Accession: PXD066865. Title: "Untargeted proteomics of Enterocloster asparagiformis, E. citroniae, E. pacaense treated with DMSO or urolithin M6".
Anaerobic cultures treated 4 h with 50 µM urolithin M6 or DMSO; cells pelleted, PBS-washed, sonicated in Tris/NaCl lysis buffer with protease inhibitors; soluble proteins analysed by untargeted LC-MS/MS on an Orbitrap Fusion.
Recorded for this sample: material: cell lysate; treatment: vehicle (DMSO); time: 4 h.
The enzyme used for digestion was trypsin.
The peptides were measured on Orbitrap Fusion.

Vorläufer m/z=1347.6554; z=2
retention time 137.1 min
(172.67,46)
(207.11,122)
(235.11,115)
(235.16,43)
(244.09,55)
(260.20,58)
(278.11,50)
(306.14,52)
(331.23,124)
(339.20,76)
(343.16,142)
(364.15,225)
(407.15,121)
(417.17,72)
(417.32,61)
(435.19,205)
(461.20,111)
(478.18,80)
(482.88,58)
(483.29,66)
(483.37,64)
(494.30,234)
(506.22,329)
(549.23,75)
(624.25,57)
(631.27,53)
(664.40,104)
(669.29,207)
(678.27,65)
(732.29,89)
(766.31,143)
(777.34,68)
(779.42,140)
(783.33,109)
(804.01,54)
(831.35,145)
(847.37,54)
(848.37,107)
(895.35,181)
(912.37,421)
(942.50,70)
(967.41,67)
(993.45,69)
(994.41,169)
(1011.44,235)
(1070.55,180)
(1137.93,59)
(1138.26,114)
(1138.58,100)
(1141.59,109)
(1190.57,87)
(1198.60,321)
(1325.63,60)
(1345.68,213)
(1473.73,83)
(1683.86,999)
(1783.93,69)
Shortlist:
1. AYEAAYNEVPLQFGAGAYDAVYAIK [very high, 99%]
PTMs: none; Monoisotopic mass: 2693.3013 Da; Mass error: -1.9 ppm; Matched intensity: 75%; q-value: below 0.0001; From protein: Leucine-binding protein domain-containing protein (CLOSTASPAR_06801, C0DBZ4); Location: 217-241; Observed mass: 2693.296 Da
Labelled peaks: {"a2": 207.11, "b2": 235.11, "internal NE": 244.09, "y2": 260.20, "internal YN": 278.11, "internal AAY": 306.14, "y3": 331.23, "internal PLQ": 339.20, "internal NEV": 343.16, "b3": 364.15, "internal YNE": 407.15, "b4-H2O": 417.17, "b4": 435.19, "y4": 494.30, "b5": 506.22, "y6": 664.40, "b6": 669.29, "b7-NH3": 766.31, "y7": 779.42, "b7": 783.33, "b8-NH3": 895.35, "b8": 912.37, "y8": 942.50, "b9-NH3": 994.41, "b9": 1011.44, "y10": 1070.55, "y11": 1141.59, "y12": 1198.60, "y13": 1345.68, "y14": 1473.73, "y16": 1683.86}